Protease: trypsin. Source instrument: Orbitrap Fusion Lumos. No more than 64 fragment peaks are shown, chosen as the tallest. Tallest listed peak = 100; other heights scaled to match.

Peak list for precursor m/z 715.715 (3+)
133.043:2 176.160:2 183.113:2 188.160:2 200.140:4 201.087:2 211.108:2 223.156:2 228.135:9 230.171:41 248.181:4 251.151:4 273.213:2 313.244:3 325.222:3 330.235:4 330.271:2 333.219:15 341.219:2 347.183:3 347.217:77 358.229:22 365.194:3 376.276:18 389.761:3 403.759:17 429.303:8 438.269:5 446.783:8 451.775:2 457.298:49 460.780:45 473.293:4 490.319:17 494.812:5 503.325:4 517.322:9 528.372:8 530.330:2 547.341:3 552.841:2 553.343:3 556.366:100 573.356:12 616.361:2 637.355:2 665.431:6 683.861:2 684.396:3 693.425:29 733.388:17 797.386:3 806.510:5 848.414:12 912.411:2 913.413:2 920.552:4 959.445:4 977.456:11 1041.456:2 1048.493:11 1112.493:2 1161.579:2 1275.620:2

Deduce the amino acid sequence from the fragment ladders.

Since the precursor at m/z 715.715 has charge 3+, its neutral mass is 2144.123 Da.

Take water plus a proton (19.018) as the start and read the y series from the C-terminus:
y1 376.276: +357.258 = K(+229.16)
y2 490.319: +114.043 = N
y3 637.355: +147.036 = M(+15.99)
y4 797.386: +160.031 = C(+57.02)
y5 912.411: +115.025 = D
y6 1041.456: +129.045 = E
y7 1112.493: +71.037 = A
Last y ion to whole peptide (MH+): 1032.64 = an unresolved gap

Stepping through the b ions from the N-terminus, beginning from a proton (1.007):
b1 358.229: +357.222 = Q with the terminal +229.16
b2 457.298: +99.069 = V
b3 556.366: +99.068 = V
b4 693.425: +137.059 = H
b5 806.510: +113.085 = L/I
b6 920.552: +114.042 = N

Given the precursor mass, the b ion at 920.552 and the y ion at 1112.493 break bonds that are 113.09 apart: L/I

(tmt)-QVVHLNLAEDC(cam)M(ox)NK(tmt) is the matched peptide, and its calculated mass is 2144.112 Da. The ladders do not distinguish L from I.

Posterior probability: 0.99
Fragment annotation: {"imm(C(cam))": 133.043, "internal-LN-CO": 200.140, "internal-AE": 201.087, "internal-HL-CO": 223.156, "internal-LN": 228.135, "tag ion": 230.171, "internal-HL": 251.151, "a1": 330.235, "internal-LNL": 341.219, "b4^2": 347.217, "b1": 358.229, "internal-HLN": 365.194, "y1": 376.276, "b5^2": 403.759, "a2": 429.303, "b6-H2O^2": 451.775, "b2": 457.298, "b6^2": 460.780, "y2-NH3": 473.293, "y2": 490.319, "b7^2": 517.322, "a3": 528.372, "b8^2": 552.841, "b8^2 iso1": 553.343, "b3": 556.366, "y3-CH4SO": 573.356, "y3": 637.355, "a4": 665.431, "b4": 693.425, "y4-CH4SO": 733.388, "y4": 797.386, "b5": 806.510, "y5-CH4SO": 848.414, "y5": 912.411, "y5 iso1": 913.413, "b6": 920.552, "y6-CH4SO": 977.456, "y6": 1041.456, "y7-CH4SO": 1048.493, "y7": 1112.493, "y8-CH4SO": 1161.579, "y9-CH4SO": 1275.620}